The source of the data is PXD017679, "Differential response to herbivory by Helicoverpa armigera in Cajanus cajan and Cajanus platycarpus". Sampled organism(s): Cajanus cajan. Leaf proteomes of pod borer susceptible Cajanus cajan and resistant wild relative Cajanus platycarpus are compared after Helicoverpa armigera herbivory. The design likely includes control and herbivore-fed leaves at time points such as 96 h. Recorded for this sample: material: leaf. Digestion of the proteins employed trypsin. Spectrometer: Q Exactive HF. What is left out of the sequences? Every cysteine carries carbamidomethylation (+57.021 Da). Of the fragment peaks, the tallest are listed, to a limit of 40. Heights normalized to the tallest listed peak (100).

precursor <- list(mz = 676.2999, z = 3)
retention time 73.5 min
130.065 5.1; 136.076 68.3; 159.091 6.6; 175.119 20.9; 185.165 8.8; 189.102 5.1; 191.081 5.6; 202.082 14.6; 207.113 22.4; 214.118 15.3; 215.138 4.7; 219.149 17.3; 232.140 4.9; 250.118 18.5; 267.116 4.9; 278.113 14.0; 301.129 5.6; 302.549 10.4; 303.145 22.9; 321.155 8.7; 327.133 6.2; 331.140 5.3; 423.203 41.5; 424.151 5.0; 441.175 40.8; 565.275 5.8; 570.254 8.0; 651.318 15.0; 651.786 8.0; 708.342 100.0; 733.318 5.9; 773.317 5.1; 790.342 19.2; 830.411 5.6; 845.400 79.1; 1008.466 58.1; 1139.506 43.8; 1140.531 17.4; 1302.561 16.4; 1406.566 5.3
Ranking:
1. GGSFVNYYMYHGGTNFGR (very strong)
Mods: none
Chemical formula: C92H123N25O26S
Monoisotopic mass: 2025.8792 Da
Explained intensity: 79%
Bonds covered: 11 of 17
Neutral mass: 2025.878 Da
Interpreted peaks:
175.12	y1
232.14	y2
651.32	y6
708.34	y7
845.40	y8
423.20	y8 2+
1008.47	y9
1139.51	y10
570.25	y10 2+
1302.56	y11
651.79	y11 2+
733.32	y12 2+
790.34	y13 2+
202.08	b3
331.14	b4-H2O
214.12	int. VN
250.12	int. NY-CO
278.11	int. NY
301.13	int. YH
327.13	int. YY
441.18	int. NYY
136.08	imm. Y